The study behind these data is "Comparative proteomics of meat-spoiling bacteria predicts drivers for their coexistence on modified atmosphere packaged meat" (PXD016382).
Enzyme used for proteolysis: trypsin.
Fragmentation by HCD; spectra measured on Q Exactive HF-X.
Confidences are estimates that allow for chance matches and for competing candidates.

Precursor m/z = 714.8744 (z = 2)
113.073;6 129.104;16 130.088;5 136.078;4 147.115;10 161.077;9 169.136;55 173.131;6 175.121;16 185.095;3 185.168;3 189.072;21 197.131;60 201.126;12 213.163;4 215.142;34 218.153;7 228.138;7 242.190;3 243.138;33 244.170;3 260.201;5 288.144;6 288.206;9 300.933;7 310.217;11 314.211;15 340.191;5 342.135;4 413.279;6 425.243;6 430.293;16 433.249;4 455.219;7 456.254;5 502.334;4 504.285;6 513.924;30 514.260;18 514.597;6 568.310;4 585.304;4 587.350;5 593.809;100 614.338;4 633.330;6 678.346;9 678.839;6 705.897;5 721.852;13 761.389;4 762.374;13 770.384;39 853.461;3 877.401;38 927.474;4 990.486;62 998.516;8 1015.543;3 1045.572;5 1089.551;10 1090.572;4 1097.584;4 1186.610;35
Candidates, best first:
  IEPVIDEEANTAK - confident, 99%
Modified residues: none | Calculated monoisotopic mass: 1427.7144 Da | Precursor error: +13.9 ppm | Share of listed intensity explained: 61% | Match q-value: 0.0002 | Source protein: DNA polymerase III PolC-type (polC, A0AAW9JNV0) | Position in protein: 162-174 | Organism: Carnobacterium maltaromaticum | Precursor neutral mass: 1427.734 Da | Residues the ladder does not order: I1-E2, N10-T11
Marked peaks:
m/z 593.809: y11^2
m/z 990.486: y9
m/z 197.131: PV internal
m/z 169.136: PV-CO internal
m/z 877.401: y8
m/z 1186.610: y11
m/z 215.142: a2
m/z 243.138: b2
m/z 129.104: y1-H2O
m/z 762.374: y7
m/z 201.126: y2-NH3
m/z 310.217: PVI internal
m/z 1089.551: y10
m/z 147.115: y1
m/z 218.153: y2
m/z 425.243: PVID internal
m/z 633.330: y6
m/z 504.285: y5
m/z 340.191: b3
m/z 130.088: y1-NH3
m/z 433.249: y4
m/z 213.163: VI internal
m/z 185.168: VI-CO internal
Probable second peptide in the scan: SIIVAQEAADRVR (2+), giving y1 175.121, b3 314.211, b4 413.279, y3 430.293, y9 1015.543